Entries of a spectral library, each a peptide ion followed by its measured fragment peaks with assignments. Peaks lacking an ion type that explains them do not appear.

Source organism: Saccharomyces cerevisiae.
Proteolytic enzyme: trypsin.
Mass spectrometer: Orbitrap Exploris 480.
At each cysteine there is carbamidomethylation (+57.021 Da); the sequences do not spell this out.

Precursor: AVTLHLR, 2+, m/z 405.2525
110.0716 5 H immonium
112.0870 5 R-NH3 immonium
143.1178 63 a2
171.1129 26 b2
175.1192 22 y1
288.2034 6 y2
320.2016 22 y5²⁺
369.7353 6 y6²⁺
425.2663 28 y3
538.3472 20 y4
639.3921 100 y5
Confidence: near certain, 99%

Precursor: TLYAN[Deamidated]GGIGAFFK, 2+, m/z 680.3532
120.0808 6 F immonium
129.1022 7 y1-H2O
130.0866 6 y1-NH3
136.0757 62 Y immonium
147.1135 9 y1
171.1131 7 int(GI)
187.1441 100 a2
207.1127 20 int(YA-CO)
215.1391 46 b2
235.1077 9 int(YA)
244.0916 4 int(AN[Deamidated]G)
276.1346 4 int(GAF)
294.1821 10 y2
378.2035 7 b3
441.2492 13 y3
569.3098 18 y5
682.3881 4 y6
739.4141 9 y7
796.4382 24 y8
911.4609 63 y9
982.4985 55 y10
1145.5687 40 y11
Confidence: near certain, 99%

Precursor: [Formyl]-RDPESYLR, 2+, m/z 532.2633
102.0550 6 E immonium
112.0868 8 R-NH3 immonium
136.0758 31 Y immonium
158.0926 14 y1-NH3
175.1192 50 y1
185.1036 12 b1
271.1772 7 y2-NH3
288.2035 13 y2
300.1304 55 b2
382.7003 14 y6²⁺
523.2551 23 p-H2O²⁺
526.2249 10 b4
538.2952 24 y4
595.2515 5 b5-H2O
613.2561 20 b5
649.3320 4 y5-H2O
667.3384 12 y5
747.3708 5 y6-NH3
748.3249 15 a6
758.3066 5 b6-H2O
764.3944 100 y6
776.3209 33 b6
861.4119 26 y7-H2O
862.3923 7 y7-NH3
879.4181 7 y7
889.4100 14 b7
Confidence: very likely, 90%

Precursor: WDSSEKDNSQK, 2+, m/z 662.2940
101.0711 8 Q immonium
129.1022 43 y1-H2O
130.0862 16 y1-NH3
147.1127 26 y1
159.0916 100 W immonium
175.0709 4 int(SS)
257.1614 5 y2-H2O
258.1434 12 y2-NH3
274.1196 7 a2
275.1705 5 y2
302.1127 21 b2
362.2046 6 y3
389.1478 7 b3
459.2247 4 y4-NH3
468.2273 5 y8²⁺
476.2464 19 y4
502.7330 6 y9-H2O²⁺
511.7403 34 y9²⁺
560.7443 5 y10-NH3²⁺
569.2564 24 y10²⁺
573.2608 6 y5-H2O
574.2459 6 y5-NH3
591.2711 23 y5
653.2891 8 p-H2O²⁺
653.7816 39 p-NH3²⁺
702.3317 5 y6-NH3
719.3691 25 y6
830.3878 4 y7-H2O
848.4143 12 y7
918.4104 4 y8-NH3
935.4384 20 y8
945.3591 7 b8-NH3
1004.4458 6 y9-H2O
1005.4488 9 y9-NH3
1022.4754 54 y9
1032.3938 6 b9-NH3
1049.4211 6 b9
1119.4816 5 y10-H2O
1120.4686 9 y10-NH3
1137.5013 43 y10
1160.4495 6 b10-NH3
1177.4862 6 b10
Confidence: near certain, 99%